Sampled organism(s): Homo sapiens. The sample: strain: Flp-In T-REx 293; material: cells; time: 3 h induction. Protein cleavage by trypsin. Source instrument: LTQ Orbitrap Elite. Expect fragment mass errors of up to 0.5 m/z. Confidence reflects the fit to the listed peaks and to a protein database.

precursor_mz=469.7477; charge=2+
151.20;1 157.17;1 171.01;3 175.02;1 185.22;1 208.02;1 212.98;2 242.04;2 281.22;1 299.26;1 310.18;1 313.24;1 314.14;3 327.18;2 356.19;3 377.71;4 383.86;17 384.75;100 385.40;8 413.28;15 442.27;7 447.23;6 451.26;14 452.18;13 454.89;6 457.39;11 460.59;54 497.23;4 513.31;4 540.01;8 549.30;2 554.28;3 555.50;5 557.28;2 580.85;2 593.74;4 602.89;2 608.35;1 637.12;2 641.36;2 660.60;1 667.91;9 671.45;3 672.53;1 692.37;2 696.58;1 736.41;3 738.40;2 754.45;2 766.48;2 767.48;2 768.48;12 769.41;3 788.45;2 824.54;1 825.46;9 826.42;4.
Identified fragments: 314.14 = y2+ +YK[Label:2H(4)]; 442.27 = y3+ +Q; 557.28 = y4+ +D; 671.45 = y5+ +N; 768.48 = y6+ +P; 384.75 = y6++; 825.46 = y7+ +G; 413.28 = y7++; 171.01 = b2+ +LG; 497.23 = b5+ +PND; 460.59 = precursor-H2O++; 672.53 = y5+ M+1; 769.41 = y6+ M+1; 826.42 = y7+ M+1
Best match: LGPNDQYK[Label:2H(4)]
Confidence in the match: 99%
Next best: none found
Theoretical neutral mass: 937.4807 Da
Mass error: +0.2 ppm
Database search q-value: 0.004
Taxon: Homo sapiens
Stretches of unproven order: Y7-K8